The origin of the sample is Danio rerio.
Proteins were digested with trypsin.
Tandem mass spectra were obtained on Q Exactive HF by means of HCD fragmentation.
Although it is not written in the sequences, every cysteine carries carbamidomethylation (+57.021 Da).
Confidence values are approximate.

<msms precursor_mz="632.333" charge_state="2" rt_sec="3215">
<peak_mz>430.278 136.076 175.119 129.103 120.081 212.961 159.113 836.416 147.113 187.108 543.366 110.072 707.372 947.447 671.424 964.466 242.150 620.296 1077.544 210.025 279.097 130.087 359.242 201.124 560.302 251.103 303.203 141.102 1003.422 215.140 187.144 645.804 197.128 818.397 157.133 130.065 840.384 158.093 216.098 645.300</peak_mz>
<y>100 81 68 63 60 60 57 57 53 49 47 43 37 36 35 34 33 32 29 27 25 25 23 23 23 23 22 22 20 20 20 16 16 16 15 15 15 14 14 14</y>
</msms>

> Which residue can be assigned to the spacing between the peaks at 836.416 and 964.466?
It works out to 128.050, which fits glutamine (Q) (residue mass 128.059).

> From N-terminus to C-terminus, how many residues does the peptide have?
A total of 12 residues.

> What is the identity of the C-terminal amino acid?
K (lysine).

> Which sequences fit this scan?
1) SVIQEFAADGVK (prob. 0.99)

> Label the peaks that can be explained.
y1 at 147.113 | y3 at 303.203 | y6 at 560.302 | y7 at 707.372 | y8 at 836.416 | y9 at 964.466 | y10 at 1077.544 | b2 at 187.108 | y1-H2O at 129.103 | y1-NH3 at 130.087 | y8-H2O at 818.397 | y9-NH3 at 947.447 | a2 at 159.113 | imm(F) at 120.081